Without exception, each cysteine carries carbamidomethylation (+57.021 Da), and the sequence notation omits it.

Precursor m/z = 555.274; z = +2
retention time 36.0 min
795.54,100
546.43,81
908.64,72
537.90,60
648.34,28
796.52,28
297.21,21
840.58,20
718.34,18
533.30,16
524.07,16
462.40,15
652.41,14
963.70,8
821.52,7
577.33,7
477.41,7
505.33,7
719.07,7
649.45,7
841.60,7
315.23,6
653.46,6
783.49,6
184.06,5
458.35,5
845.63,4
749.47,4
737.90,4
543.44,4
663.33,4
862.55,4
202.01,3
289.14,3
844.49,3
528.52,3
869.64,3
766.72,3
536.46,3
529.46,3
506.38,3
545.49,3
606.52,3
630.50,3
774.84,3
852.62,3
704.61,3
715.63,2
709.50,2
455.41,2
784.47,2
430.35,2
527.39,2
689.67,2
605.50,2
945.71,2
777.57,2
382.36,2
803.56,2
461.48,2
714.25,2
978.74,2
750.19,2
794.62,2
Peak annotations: 505.33 y4; 652.41 y5 +F; 783.49 y6 +M; 840.58 y7 +G; 458.35 b5; 605.50 b6 +F; 821.52 b8 +TD; 803.56 b8-H2O; 430.35 a5; 546.43 precursor-H2O++; 506.38 y4 isotope; 653.46 y5 isotope; 784.47 y6 isotope; 841.60 y7 isotope
Best candidate: VGIGMFTDNR - 85%
Share of listed intensity explained: 24%
Specificity: one end was not made by the enzyme
Order not shown by the fragments: V1-I3, T7-D8, N9-R10

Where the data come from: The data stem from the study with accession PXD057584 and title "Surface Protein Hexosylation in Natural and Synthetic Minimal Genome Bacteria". Species listed for the study: Mycoplasmoides genitalium G37 and Mycoplasma mycoides subsp. capri str. GM12. The study tests whether the surface protein hexosylation system, which uses hexoses cleaved from exogenous oligosaccharides, is conserved in minimal-genome mycoplasmas, including the synthetic minimal bacterium JCVI-Syn3A. Membrane-enriched proteins were digested and analysed by LC-MS/MS to find hexosylated peptides and sites. Proteins were subjected to digestion with trypsin. The experiment used LTQ Orbitrap Velos Pro as its mass spectrometer. Expect fragment mass errors of up to 0.5 m/z.